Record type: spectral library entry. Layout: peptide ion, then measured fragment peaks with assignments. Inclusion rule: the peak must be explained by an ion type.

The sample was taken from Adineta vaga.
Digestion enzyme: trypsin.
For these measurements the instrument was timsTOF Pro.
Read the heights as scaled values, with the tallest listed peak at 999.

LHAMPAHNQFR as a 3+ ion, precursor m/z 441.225
251.152 -> 53 = b2, 304.178 -> 140 = b3-H2O, 306.158 -> 159 = int. PAH, 322.190 -> 382 = b3, 340.143 -> 392 = int. HAM
390.178 -> 118 = int. NQF, 403.531 -> 189 = y10^3, 420.202 -> 259 = int. PAHN, 426.706 -> 124 = y7-NH3^2, 435.222 -> 277 = y7^2
450.246 -> 296 = y3, 453.236 -> 68 = b4, 547.270 -> 535 = y4-NH3, 548.263 -> 72 = int. PAHNQ, 564.290 -> 999 = y4
684.322 -> 231 = y5-NH3, 701.352 -> 526 = y5, 772.387 -> 576 = y6, 852.410 -> 172 = y7-NH3, 869.439 -> 781 = y7
Estimated probability: 98%

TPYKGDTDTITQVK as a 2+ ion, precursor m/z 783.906
199.107 -> 86 = b2, 292.168 -> 178 = int. YK, 330.169 -> 77 = int. DTI, 344.164 -> 112 = b3-H2O, 357.220 -> 185 = y3-NH3
362.171 -> 322 = b3, 389.217 -> 208 = int. PYK, 475.291 -> 366 = y4, 490.221 -> 206 = b9^2, 490.266 -> 660 = b4
547.282 -> 178 = b5, 588.281 -> 173 = b11-H2O^2, 588.372 -> 115 = y5, 603.325 -> 655 = y11^2, 661.315 -> 182 = b12^2
684.855 -> 537 = y12^2, 689.418 -> 384 = y6, 733.381 -> 608 = y13^2, 735.367 -> 101 = a7, 763.359 -> 270 = b7
774.900 -> 953 = parent-H2O^2, 804.449 -> 260 = y7, 878.391 -> 186 = b8, 905.496 -> 268 = y8, 979.431 -> 115 = b9
1059.544 -> 82 = y10-H2O, 1077.543 -> 999 = y10, 1092.522 -> 221 = b10, 1093.526 -> 263 = b10+i, 1193.579 -> 132 = b11
1205.636 -> 292 = y11, 1206.642 -> 300 = y11+i, 1368.708 -> 122 = y12
Estimated probability: 99%

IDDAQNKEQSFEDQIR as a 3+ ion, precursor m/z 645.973
399.239 -> 70 = y3-NH3, 415.188 -> 152 = b4, 416.265 -> 291 = y3, 531.287 -> 157 = y4, 567.765 -> 122 = y9-NH3^2
640.320 -> 156 = y10^2, 640.817 -> 233 = y10^2+i, 660.334 -> 748 = y5, 697.343 -> 430 = y11^2, 703.323 -> 91 = b12^2
752.360 -> 82 = y12-H2O^2, 752.861 -> 336 = y12-NH3^2, 787.893 -> 81 = y13-H2O^2, 789.382 -> 100 = y6-H2O, 796.890 -> 559 = y13^2
807.403 -> 479 = y6, 845.888 -> 192 = y14-NH3^2, 854.402 -> 552 = y14^2, 894.432 -> 610 = y7, 903.414 -> 180 = y15-NH3^2
911.915 -> 999 = y15^2, 914.415 -> 80 = b8, 1022.480 -> 243 = y8, 1151.520 -> 71 = y9
Estimated probability: 99%

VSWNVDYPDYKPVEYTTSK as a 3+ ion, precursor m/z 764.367
355.180 -> 168 = b3-H2O, 400.199 -> 85 = int. WNV, 470.205 -> 88 = b4-NH3, 487.229 -> 202 = b4, 569.273 -> 86 = b5-NH3
586.299 -> 178 = b5, 608.318 -> 389 = y10^2, 701.329 -> 116 = b6, 702.334 -> 607 = y17^3, 705.345 -> 107 = y12-H2O^2
714.359 -> 210 = y12^2, 728.349 -> 164 = y6, 758.360 -> 213 = parent-H2O^3, 795.886 -> 477 = y13^2, 827.406 -> 86 = y7
853.399 -> 999 = y14^2, 864.384 -> 117 = b7, 902.938 -> 404 = y15^2, 924.465 -> 456 = y8, 951.444 -> 99 = y16-NH3^2
959.957 -> 492 = y16^2, 1053.010 -> 194 = y17^2, 1096.512 -> 409 = y18^2
Estimated probability: 99%

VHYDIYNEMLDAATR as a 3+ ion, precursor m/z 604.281
259.140 -> 23 = y2-NH3, 301.131 -> 23 = int. HY, 330.176 -> 55 = y3-NH3, 347.200 -> 23 = y3, 359.156 -> 20 = int. DAAT
360.162 -> 26 = int. MLD, 389.200 -> 46 = y7^2, 396.198 -> 19 = b6^2, 400.196 -> 24 = b3, 401.217 -> 23 = y4-NH3
418.243 -> 167 = y4, 509.216 -> 52 = b8-NH3^2, 509.720 -> 58 = b8-NH3^2+i, 515.226 -> 84 = b4, 517.736 -> 63 = b8^2
533.269 -> 680 = y5, 555.249 -> 21 = int. YDIY, 600.315 -> 46 = a5, 610.299 -> 23 = b5-H2O, 628.310 -> 350 = b5
646.353 -> 999 = y6, 724.328 -> 28 = b12-NH3^2, 763.378 -> 35 = a6, 777.391 -> 360 = y7, 791.375 -> 119 = b6
877.416 -> 33 = a7, 905.410 -> 195 = b7, 906.425 -> 267 = y8, 1017.434 -> 26 = b8-NH3, 1034.458 -> 305 = b8
1165.500 -> 78 = b9
Estimated probability: 90%

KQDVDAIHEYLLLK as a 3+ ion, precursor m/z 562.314
257.161 -> 199 = b2, 260.198 -> 239 = y2, 330.129 -> 291 = int. DVD, 372.190 -> 234 = b3, 373.283 -> 173 = y3
445.730 -> 192 = b8-NH3^2, 454.236 -> 623 = b8^2, 458.274 -> 142 = y7^2, 510.246 -> 494 = b9-NH3^2, 518.759 -> 884 = b9^2
519.283 -> 208 = int. EYLL, 543.259 -> 125 = int. IHEY, 556.641 -> 177 = parent-NH3^3, 569.258 -> 223 = b5-NH3, 586.288 -> 664 = b5
591.774 -> 195 = b10-NH3^2, 600.291 -> 999 = b10^2, 639.313 -> 195 = b6-H2O, 649.440 -> 167 = y5, 656.832 -> 330 = b11^2
657.337 -> 449 = b11^2+i, 657.385 -> 185 = y11^2, 714.887 -> 330 = y12^2, 742.412 -> 183 = a7, 770.408 -> 813 = b7
778.472 -> 488 = y6, 915.527 -> 751 = y7
Estimated probability: 99%